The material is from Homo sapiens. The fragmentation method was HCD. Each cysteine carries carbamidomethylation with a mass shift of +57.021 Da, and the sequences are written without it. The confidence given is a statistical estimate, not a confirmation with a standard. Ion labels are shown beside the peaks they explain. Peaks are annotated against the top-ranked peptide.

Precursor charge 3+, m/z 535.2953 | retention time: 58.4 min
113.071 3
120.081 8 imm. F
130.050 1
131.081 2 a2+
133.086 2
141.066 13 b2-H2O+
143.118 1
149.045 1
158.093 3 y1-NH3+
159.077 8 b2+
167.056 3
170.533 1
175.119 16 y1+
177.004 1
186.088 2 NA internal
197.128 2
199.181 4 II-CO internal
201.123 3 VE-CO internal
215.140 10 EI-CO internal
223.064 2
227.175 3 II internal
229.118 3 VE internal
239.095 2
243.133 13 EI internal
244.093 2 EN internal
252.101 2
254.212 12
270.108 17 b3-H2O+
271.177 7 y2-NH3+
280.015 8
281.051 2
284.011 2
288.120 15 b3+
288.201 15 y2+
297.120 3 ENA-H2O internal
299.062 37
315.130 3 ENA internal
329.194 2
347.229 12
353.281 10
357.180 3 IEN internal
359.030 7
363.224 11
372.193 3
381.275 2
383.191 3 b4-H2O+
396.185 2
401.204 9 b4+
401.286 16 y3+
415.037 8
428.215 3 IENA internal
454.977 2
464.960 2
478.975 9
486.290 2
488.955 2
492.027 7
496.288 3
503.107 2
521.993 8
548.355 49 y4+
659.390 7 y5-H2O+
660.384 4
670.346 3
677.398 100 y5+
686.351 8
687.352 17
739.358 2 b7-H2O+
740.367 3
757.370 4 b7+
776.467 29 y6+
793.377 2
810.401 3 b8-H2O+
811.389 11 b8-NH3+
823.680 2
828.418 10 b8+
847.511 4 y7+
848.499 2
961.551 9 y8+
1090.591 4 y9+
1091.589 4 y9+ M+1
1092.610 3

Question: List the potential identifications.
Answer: GTEIIENAVEFILR
Match confidence: confident